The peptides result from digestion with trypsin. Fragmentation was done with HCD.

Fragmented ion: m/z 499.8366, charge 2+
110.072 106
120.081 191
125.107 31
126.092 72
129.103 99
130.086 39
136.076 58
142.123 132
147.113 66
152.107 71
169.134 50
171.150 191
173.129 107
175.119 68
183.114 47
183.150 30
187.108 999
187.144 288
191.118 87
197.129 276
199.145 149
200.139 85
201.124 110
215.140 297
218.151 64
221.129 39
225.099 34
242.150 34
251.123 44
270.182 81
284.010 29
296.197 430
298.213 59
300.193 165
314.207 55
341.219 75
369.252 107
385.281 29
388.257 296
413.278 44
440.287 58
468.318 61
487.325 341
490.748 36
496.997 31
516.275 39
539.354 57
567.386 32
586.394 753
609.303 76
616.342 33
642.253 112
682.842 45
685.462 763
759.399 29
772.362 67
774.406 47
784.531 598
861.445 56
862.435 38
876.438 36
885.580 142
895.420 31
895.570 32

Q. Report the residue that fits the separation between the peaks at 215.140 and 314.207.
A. The two peaks differ by 99.067; this matches valine (V), residue mass 99.068.

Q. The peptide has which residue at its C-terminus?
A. Lysine, i.e. K.

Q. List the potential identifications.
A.
1. LTVVVLRAK 90%

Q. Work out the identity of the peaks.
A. 147.113: y_1 | 218.151: y_2 | 586.394: y_5 | 685.462: y_6 | 784.531: y_7 | 885.580: y_8 | 215.140: b_2 | 314.207: b_3 | 413.278: b_4 | 129.103: y_1-H2O | 130.086: y_1-NH3 | 200.139: y_2-H2O | 201.124: y_2-NH3 | 197.129: b_2-H2O | 296.197: b_3-H2O | 187.144: a_2 | 385.281: a_4 | 171.150: int VV-CO | 199.145: int VV | 298.213: int VVV | 300.193: int TVV

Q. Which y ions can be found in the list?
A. y1, y2, y5, y6, y7 and y8.